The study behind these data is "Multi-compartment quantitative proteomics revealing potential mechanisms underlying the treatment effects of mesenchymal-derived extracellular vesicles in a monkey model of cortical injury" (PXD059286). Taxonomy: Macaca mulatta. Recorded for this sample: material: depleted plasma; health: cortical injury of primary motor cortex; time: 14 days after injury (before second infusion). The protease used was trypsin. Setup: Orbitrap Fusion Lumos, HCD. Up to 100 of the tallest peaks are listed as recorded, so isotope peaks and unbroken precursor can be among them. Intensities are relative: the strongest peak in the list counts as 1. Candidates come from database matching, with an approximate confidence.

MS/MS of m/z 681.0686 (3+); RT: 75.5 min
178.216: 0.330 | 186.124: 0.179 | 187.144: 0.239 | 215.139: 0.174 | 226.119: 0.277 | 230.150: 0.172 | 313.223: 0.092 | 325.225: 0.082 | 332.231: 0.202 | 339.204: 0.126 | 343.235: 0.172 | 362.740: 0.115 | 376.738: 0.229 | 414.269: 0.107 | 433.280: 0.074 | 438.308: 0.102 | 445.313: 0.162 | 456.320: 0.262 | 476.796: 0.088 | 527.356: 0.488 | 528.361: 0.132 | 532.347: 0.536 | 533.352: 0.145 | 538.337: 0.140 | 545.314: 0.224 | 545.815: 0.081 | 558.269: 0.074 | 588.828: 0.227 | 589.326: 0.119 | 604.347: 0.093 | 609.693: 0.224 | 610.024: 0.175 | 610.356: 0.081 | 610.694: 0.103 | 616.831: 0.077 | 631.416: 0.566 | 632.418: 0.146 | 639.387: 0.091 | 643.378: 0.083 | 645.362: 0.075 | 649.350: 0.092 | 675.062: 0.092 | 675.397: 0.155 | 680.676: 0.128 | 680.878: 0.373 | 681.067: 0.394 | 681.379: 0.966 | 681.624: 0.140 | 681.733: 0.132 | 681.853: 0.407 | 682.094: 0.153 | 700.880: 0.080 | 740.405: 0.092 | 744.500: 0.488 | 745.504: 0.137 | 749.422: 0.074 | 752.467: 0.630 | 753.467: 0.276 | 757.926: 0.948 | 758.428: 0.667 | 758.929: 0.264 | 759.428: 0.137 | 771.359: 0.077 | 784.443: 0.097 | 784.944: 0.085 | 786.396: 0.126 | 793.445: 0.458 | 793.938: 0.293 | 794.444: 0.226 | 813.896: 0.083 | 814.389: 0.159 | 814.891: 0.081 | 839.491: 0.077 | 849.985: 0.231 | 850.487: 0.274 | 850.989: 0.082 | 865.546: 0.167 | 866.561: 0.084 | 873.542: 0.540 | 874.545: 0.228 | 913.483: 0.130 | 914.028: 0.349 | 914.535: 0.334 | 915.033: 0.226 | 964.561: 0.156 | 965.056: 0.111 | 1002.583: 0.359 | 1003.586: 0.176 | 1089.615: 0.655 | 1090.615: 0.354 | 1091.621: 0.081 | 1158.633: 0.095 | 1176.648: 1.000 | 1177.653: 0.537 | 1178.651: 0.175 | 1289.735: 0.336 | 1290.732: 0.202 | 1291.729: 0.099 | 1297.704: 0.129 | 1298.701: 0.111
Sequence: LTKIAPQLSSEELVSLGKK (prob. 99%)
PTMs: none; Formula: C91H161N23O29; Monoisotopic mass: 2040.1831 Da; Error: +0.4 ppm; Backbone bonds with an ion: 15 of 18; Neutral mass: 2040.184 Da; Order not fixed by the main ion series: P6-Q7, G17-K19
Annotation:
186.124: int GK
187.144: a2
215.139: b2
226.119: int PQ
230.150: int TK
313.223: int KIA
325.225: b3-H2O
332.231: y3
339.204: int PQL
343.235: b3
376.738: b7^2+
414.269: int TKIA
433.280: b8^2+
438.308: b4-H2O
445.313: y4
456.320: b4
476.796: b9^2+
527.356: b5
528.361: b5 iso1
532.347: y5
533.352: y5 iso1
545.314: y10^2+
545.815: y10^2+ iso1
588.828: y11^2+
589.326: y11^2+ iso1
609.693: y17^3+
610.024: y17^3+ iso1
610.356: y17^3+ iso2
610.694: y17^3+ iso3
631.416: y6
632.418: y6 iso1
643.378: y18^3+
649.350: b12^2+
675.062: p-H2O^3+
675.397: p-NH3^3+
681.067: p^3+
700.880: y13-NH3^2+
744.500: y7
745.504: y7 iso1
749.422: y14-NH3^2+
752.467: b7
753.467: b7 iso1
757.926: y14^2+
758.428: y14^2+ iso1
758.929: y14^2+ iso2
759.428: y14^2+ iso3
784.443: y15-H2O^2+
784.944: y15-H2O^2+ iso1
793.445: y15^2+
849.985: y16^2+
850.487: y16^2+ iso1
850.989: y16^2+ iso2
865.546: b8
873.542: y8
874.545: y8 iso1
914.028: y17^2+
914.535: y17^2+ iso1
915.033: y17^2+ iso2
964.561: y18^2+
965.056: y18^2+ iso1
1002.583: y9
1003.586: y9 iso1
1089.615: y10
1090.615: y10 iso1
1091.621: y10 iso2
1158.633: y11-H2O
1176.648: y11
1177.653: y11 iso1
1178.651: y11 iso2
1289.735: y12
1290.732: y12 iso1
1291.729: y12 iso2
1297.704: b12
1298.701: b12 iso1